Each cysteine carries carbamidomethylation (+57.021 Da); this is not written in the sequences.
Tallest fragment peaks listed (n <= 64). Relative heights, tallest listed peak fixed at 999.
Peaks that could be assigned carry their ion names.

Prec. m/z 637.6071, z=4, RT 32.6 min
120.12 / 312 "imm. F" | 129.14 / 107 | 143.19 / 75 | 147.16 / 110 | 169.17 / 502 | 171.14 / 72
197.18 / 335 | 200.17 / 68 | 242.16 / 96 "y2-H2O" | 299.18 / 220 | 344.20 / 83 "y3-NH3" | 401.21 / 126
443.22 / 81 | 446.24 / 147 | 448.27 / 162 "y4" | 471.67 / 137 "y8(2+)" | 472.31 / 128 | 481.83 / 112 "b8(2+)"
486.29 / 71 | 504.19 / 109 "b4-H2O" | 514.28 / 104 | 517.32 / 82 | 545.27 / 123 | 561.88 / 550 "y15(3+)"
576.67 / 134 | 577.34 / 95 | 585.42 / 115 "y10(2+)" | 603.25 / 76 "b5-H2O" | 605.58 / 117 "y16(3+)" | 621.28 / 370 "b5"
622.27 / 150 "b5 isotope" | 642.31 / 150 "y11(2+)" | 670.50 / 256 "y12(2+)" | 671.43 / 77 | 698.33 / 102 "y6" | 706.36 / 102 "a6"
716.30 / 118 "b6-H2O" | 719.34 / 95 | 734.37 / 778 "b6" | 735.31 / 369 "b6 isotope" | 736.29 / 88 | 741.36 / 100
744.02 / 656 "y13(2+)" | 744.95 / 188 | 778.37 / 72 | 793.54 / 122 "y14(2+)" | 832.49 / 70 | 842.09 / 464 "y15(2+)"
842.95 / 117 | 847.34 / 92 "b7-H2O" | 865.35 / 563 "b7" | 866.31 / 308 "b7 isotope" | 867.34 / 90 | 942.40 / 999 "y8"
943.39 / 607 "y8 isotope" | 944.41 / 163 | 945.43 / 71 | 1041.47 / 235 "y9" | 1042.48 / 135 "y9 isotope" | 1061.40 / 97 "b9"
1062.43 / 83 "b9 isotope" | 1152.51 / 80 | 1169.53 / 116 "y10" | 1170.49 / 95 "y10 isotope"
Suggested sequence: KYETVIMPVFGIQVPFHISTIK (99%)
Mods: none | Precursor mass error: +0.9 ppm | Protein: FACT complex subunit spt16 (dre4, Q8IRG6) | Position in protein: 540-561 | Organism: Drosophila melanogaster

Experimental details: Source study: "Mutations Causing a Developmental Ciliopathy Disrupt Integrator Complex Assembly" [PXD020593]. Species in the dataset: Drosophila melanogaster and Homo sapiens. Sample details: strain: S2. Proteins were proteolysed with trypsin. Data were collected on Orbitrap Fusion. Fragment tolerance: 0.5 m/z.